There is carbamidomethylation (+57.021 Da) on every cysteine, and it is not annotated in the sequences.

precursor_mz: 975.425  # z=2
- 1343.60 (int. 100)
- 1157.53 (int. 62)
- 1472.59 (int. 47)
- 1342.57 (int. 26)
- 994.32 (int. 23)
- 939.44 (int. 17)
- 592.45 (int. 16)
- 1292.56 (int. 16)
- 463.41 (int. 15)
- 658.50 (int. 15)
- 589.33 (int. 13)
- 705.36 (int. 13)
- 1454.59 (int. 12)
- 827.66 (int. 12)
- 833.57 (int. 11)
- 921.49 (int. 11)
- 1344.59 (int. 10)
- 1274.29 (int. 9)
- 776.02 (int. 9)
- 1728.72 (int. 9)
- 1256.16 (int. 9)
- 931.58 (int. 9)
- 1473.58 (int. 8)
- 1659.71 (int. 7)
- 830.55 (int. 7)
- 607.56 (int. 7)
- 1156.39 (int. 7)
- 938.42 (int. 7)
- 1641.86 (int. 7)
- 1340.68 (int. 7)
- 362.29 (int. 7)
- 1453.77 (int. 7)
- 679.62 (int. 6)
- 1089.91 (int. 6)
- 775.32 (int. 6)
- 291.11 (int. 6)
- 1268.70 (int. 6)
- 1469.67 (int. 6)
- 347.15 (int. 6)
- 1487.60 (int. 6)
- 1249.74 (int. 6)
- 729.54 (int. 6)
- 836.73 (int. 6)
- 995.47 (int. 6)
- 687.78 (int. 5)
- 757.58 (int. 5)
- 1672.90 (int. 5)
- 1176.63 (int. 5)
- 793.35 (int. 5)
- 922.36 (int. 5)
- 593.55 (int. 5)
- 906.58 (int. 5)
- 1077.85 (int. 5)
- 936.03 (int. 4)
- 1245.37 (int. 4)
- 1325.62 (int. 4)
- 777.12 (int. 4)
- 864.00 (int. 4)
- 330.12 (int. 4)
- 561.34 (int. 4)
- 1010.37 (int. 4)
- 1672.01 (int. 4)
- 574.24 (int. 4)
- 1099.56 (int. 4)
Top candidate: YNSIEGEYCQ(deam)IETASGK
Certainty: 99%
Runners-up: none
Modified residues: deamidation on Q10; Explained intensity: 64%; Bond coverage: 10 of 16; From protein: Putative aminopeptidase YhfE (yhfE, O07603); Protein positions: 95-111
Matched peaks: 291.11 y3, 347.15 b3-H2O, 362.29 y4, 463.41 y5, 574.24 y6-H2O, 589.33 b5-H2O, 592.45 y6, 593.55 y6 isotope, 705.36 y7, 775.32 b7-H2O, 793.35 b7, 938.42 b8-H2O, 939.44 b8-NH3, 994.32 y9, 995.47 y9 isotope, 1099.56 b9-NH3, 1157.53 y10, 1245.37 b10, 1268.70 y11-H2O, 1325.62 y12-H2O, 1340.68 b11-H2O, 1343.60 y12, 1344.59 y12 isotope, 1454.59 y13-H2O, 1469.67 b12-H2O, 1472.59 y13, 1473.58 y13 isotope, 1487.60 b12, 1659.71 b14, 1672.90 y15, 1728.72 b15-H2O

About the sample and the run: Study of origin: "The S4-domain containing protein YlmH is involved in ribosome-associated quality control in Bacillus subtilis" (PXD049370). Origin (species): Bacillus subtilis subsp. subtilis str. 168. The enzyme used for digestion was trypsin. Data acquired on Q Exactive Plus. Low-resolution MS/MS; allow 0.5 m/z on fragment masses.